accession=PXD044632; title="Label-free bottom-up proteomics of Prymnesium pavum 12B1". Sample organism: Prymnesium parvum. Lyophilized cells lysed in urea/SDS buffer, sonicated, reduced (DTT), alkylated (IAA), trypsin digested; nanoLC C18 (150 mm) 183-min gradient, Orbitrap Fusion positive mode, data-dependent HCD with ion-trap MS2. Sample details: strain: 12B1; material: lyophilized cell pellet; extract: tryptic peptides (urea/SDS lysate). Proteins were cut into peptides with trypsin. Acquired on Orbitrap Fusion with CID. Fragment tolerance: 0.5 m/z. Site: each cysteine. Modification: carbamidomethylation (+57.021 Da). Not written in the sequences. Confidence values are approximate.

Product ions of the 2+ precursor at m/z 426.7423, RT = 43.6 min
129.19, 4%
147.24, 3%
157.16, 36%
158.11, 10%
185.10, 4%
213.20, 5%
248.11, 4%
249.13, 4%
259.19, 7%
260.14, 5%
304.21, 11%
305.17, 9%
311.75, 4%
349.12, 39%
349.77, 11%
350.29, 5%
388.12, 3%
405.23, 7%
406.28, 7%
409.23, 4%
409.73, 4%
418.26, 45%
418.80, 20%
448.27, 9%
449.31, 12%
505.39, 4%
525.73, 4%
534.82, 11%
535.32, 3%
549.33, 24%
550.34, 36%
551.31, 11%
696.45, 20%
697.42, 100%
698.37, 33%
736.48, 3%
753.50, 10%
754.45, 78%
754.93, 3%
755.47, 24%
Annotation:
m/z 147.24: y1
m/z 157.16: b2
m/z 248.11: y2
m/z 304.21: b3
m/z 349.12: y3
m/z 405.23: b4
m/z 448.27: y4
m/z 549.33: y5
m/z 696.45: y6
m/z 736.48: y7-NH3
m/z 753.50: y7
Sequences that fit:
- VGFTVTTK	99%
Elemental formula: C39H65N9O12; Mass error: -6.1 ppm; Explained intensity: 26%; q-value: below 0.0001; From protein: Gfo/Idh/MocA-like oxidoreductase N-terminal domain-containing protein (AB1Y20_012097, A0AB34IR29); Protein's organism: Prymnesium parvum; Neutral mass: 851.470 Da; Residues the ladder does not order: none